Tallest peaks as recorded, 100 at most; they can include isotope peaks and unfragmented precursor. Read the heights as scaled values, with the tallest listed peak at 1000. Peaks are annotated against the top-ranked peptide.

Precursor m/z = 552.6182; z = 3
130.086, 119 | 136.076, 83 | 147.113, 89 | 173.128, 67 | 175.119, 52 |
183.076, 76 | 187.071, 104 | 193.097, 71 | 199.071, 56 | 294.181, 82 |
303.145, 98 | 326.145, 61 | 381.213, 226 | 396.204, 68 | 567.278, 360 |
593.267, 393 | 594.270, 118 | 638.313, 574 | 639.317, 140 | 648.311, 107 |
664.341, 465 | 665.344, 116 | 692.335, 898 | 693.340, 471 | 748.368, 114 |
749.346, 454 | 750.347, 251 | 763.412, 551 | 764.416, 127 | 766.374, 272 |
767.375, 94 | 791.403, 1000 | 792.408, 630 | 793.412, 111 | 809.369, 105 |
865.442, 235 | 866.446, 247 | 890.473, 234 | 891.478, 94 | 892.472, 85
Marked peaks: 147.113 is y1, 294.181 is y2, 381.213 is y3, 567.278 is y5, 638.313 is y6, 766.374 is y7, 865.442 is y8, 593.267 is b4, 692.335 is b5, 791.403 is b6, 396.204 is b6++, 890.473 is b7, 130.086 is y1-NH3, 748.368 is y7-H2O, 749.346 is y7-NH3, 193.097 is a1, 664.341 is a5, 763.412 is a6, 187.071 is internal GE, 136.076 is immonium Y, 594.270 is b4 13C, 639.317 is y6 13C, 665.344 is a5 13C, 693.340 is b5 13C, 750.347 is y7-NH3 13C, 764.416 is a6 13C, 767.375 is y7 13C, 792.408 is b6 13C, 793.412 is b6 13C2, 866.446 is y8 13C, 891.478 is b7 13C
Proposed peptide: [Carbamidomethyl]-YRDTVVVQAGESFK, 60% or YRD[Carbamidomethyl]TVVVQAGESFK, 5% or something else, 35%
Measured neutral mass: 1654.833 Da

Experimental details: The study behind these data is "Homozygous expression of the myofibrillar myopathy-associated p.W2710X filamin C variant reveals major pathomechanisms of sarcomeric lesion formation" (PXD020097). The sample originates from Mus musculus. The sample: material: soleus muscle fiber sarcoplasm, laser-microdissected; extract: tryptic digest. Cleavage enzyme: trypsin. Data were collected on Q Exactive.